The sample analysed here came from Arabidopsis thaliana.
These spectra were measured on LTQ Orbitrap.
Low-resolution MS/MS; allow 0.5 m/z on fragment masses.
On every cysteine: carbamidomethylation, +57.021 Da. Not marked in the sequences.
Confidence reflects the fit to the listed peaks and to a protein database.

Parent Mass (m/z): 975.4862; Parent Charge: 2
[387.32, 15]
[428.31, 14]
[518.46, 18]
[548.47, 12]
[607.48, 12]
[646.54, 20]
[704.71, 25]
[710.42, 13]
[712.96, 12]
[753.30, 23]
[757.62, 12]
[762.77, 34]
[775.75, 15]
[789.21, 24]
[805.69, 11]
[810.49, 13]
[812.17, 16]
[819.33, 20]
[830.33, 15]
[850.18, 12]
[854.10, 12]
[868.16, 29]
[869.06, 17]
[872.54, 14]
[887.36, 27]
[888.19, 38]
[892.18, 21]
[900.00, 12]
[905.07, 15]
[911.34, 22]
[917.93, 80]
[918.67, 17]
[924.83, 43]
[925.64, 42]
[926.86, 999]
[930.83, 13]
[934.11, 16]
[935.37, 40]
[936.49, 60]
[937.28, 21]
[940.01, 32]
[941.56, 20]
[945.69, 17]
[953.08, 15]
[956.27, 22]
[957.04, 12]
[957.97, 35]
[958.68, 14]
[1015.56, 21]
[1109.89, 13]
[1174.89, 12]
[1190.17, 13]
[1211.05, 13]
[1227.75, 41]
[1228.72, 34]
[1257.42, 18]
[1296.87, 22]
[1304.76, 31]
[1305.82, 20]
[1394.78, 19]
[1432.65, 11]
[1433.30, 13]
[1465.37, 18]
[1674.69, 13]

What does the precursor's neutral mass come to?
Multiplying (m/z − 1.00728) by 2 gives a neutral mass of 1948.958 Da.

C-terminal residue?
Lysine, written K.

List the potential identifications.
SQIVQS(ph)PDKLQGALEEK
Certainty: 99%

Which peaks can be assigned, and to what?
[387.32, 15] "unknown"
[428.31, 14] "unknown"
[518.46, 18] "unknown"
[548.47, 12] "unknown"
[607.48, 12] "unknown"
[646.54, 20] "unknown"
[704.71, 25] "unknown"
[710.42, 13] "unknown"
[712.96, 12] "unknown"
[753.30, 23] "unknown"
[757.62, 12] "unknown"
[762.77, 34] "unknown"
[775.75, 15] "unknown"
[789.21, 24] "b15-H3PO4++"
[805.69, 11] "unknown"
[810.49, 13] "unknown"
[812.17, 16] "unknown"
[819.33, 20] "unknown"
[830.33, 15] "unknown"
[850.18, 12] "unknown"
[854.10, 12] "unknown"
[868.16, 29] "y15++"
[869.06, 17] "unknown"
[872.54, 14] "unknown"
[887.36, 27] "y8"
[888.19, 38] "unknown"
[892.18, 21] "unknown"
[900.00, 12] "unknown"
[905.07, 15] "unknown"
[911.34, 22] "unknown"
[917.93, 80] "unknown"
[918.67, 17] "unknown"
[924.83, 43] "unknown"
[925.64, 42] "unknown"
[926.86, 999] "precursor-H3PO4++"
[930.83, 13] "unknown"
[934.11, 16] "unknown"
[935.37, 40] "b8"
[936.49, 60] "unknown"
[937.28, 21] "unknown"
[940.01, 32] "unknown"
[941.56, 20] "unknown"
[945.69, 17] "unknown"
[953.08, 15] "unknown"
[956.27, 22] "unknown"
[957.04, 12] "unknown"
[957.97, 35] "unknown"
[958.68, 14] "unknown"
[1015.56, 21] "y9"
[1109.89, 13] "unknown"
[1174.89, 12] "unknown"
[1190.17, 13] "unknown"
[1211.05, 13] "unknown"
[1227.75, 41] "y11"
[1228.72, 34] "y11 isotope"
[1257.42, 18] "unknown"
[1296.87, 22] "y12-H3PO4"
[1304.76, 31] "b11"
[1305.82, 20] "b11 isotope"
[1394.78, 19] "unknown"
[1432.65, 11] "unknown"
[1433.30, 13] "unknown"
[1465.37, 18] "unknown"
[1674.69, 13] "unknown"

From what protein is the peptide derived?
Kinetochore protein NUF2 homolog (NUF2, Q8RXJ0), residues 238 to 254.